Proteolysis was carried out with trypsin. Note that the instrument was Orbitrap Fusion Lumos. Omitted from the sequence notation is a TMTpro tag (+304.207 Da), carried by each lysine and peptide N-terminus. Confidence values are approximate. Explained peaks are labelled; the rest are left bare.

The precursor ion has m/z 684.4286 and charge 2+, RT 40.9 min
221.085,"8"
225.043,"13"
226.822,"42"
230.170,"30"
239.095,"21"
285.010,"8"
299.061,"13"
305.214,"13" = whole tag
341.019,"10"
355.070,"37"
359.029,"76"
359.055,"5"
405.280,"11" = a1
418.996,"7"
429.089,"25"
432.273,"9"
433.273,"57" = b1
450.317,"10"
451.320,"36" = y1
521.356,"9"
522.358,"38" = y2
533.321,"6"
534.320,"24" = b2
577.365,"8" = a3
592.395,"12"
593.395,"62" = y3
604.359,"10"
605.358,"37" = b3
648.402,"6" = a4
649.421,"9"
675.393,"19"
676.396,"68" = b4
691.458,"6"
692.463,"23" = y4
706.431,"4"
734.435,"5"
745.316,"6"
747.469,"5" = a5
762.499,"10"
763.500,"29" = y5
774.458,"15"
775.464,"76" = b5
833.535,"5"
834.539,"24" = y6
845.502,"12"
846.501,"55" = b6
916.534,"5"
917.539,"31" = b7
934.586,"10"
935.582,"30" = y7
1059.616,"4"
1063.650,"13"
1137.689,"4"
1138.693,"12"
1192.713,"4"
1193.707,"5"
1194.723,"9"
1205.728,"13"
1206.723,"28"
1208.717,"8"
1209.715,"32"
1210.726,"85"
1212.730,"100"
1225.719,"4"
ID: QTAAVAAK
How sure: 99%
Modified residues: only the fixed ones; Chemical formula: C48[13C]14H108N12[15N]4O17; Mass error: -0.2 ppm; Bonds covered: 7 of 7; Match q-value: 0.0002; Precursor neutral mass: 1366.843 Da